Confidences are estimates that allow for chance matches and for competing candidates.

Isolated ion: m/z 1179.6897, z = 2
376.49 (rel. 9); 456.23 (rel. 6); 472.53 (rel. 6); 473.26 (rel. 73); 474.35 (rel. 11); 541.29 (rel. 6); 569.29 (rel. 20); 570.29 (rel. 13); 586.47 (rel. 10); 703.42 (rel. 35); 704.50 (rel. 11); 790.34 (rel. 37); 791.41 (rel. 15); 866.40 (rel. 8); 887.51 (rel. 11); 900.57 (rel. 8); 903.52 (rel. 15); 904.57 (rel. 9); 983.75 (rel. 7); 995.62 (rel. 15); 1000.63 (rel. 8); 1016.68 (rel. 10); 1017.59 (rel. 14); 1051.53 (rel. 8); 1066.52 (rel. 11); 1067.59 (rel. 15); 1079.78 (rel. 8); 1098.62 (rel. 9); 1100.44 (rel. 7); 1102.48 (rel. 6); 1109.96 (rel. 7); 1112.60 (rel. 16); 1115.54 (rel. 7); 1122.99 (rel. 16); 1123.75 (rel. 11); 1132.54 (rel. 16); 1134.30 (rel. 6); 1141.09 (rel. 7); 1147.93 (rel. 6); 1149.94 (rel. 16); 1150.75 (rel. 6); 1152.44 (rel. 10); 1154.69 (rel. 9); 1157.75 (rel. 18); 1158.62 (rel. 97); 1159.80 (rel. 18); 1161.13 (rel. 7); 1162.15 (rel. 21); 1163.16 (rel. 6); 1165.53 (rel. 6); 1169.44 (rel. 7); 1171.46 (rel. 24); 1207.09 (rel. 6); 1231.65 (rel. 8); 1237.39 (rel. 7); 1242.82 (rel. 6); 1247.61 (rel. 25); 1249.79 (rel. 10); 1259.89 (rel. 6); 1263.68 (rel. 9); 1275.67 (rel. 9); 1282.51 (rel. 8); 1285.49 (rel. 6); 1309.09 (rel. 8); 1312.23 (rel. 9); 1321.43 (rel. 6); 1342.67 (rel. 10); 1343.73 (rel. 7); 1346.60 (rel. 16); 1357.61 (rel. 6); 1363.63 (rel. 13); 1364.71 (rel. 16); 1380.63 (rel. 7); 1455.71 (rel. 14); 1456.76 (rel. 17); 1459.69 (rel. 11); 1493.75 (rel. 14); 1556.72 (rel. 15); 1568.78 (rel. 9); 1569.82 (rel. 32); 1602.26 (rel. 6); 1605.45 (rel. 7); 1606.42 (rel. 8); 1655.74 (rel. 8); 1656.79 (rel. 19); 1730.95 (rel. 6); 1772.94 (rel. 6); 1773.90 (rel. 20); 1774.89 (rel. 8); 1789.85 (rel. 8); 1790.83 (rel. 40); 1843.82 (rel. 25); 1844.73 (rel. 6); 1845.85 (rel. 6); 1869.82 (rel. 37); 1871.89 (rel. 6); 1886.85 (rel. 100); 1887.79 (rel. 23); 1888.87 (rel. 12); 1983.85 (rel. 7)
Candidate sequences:
1) [TMT6plex]-EPIPSLEAIYLLSPTEK[TMT6plex]	near certain
Molecular formula: C104[13C]8H182N20[15N]2O32
Theoretical neutral mass: 2357.3500 Da
Mass error: +6.3 ppm
Share of listed intensity explained: 22%
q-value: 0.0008
Organism: Mus musculus
Neutral mass: 2357.365 Da
Ions assigned:
- 703.42: y4
- 790.34: y5
- 903.52: y6
- 1016.68: y7
- 1363.63: y10
- 1789.85: y14
- 1000.63: y16++
- 456.23: b2
- 569.29: b3
- 866.40: b6
- 995.62: b7
- 1066.52: b8
- 1342.67: b10
- 1455.71: b11
- 1568.78: b12
- 1655.74: b13
- 1275.67: y9-NH3
- 1772.94: y14-NH3
- 541.29: a3
- 1171.46: p-NH3++
- 704.50: y4 iso1
- 791.41: y5 iso1
- 904.57: y6 iso1
- 1343.73: b10 iso1

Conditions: The specimen is from Mus musculus. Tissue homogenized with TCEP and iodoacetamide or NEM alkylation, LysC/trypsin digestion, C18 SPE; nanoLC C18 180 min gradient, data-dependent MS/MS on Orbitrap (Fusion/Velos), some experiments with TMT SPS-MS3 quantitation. The protein sample was treated with trypsin for digestion. The instrument in this experiment was LTQ Orbitrap Velos; ions were fragmented by CID. MS2 resolution: low (0.5 m/z tolerance).